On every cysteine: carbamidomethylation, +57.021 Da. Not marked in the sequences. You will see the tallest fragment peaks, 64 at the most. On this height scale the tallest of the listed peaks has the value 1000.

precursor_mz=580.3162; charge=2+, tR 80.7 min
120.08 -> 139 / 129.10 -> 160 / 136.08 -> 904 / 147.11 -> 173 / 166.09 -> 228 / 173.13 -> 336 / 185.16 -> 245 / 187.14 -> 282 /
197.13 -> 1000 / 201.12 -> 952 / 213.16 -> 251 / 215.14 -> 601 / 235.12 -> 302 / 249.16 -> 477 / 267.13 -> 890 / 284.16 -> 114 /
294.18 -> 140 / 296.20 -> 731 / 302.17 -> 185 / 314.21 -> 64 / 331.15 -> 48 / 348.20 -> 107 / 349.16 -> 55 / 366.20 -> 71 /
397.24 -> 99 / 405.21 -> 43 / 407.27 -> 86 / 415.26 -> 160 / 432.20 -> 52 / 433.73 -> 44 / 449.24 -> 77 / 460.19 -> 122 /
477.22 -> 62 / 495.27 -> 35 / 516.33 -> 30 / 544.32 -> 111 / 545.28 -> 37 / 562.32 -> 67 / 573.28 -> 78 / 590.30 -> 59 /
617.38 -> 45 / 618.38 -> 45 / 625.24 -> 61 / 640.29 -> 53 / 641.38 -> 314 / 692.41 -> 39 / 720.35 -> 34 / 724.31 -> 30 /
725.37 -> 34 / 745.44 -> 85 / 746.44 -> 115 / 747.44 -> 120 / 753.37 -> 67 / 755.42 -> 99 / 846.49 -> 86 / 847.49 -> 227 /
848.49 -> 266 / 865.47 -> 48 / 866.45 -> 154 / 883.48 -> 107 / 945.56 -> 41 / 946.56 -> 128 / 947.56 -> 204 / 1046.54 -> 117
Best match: IYQNPHIFK
Match confidence: 99%
Mods: none
Molecular formula: C56H82N14O13
Theoretical neutral mass: 1158.6186 Da
Intensity explained: 27%
Bond coverage: 8 of 8
Neutral mass: 1158.618 Da
Specificity: one end was not made by the enzyme
Assignments:
y1	147.11
y2	294.18
y3	407.27
y4	544.32
y5	641.38
y6	755.42
y7	883.48
y8	1046.54
b3	405.21
b6	753.37
b7	866.45
b7++	433.73
y1-H2O	129.10
a2	249.16
a6	725.37
internal NPH	349.16
internal QNPH	477.22
internal PHIF	495.27
imm F	120.08
imm Y	136.08

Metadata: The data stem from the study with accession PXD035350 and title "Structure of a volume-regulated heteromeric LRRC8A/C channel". Species listed for the study: Homo sapiens and Mus musculus. Proteolysis: trypsin. The instrument in this experiment was Orbitrap Exploris 480.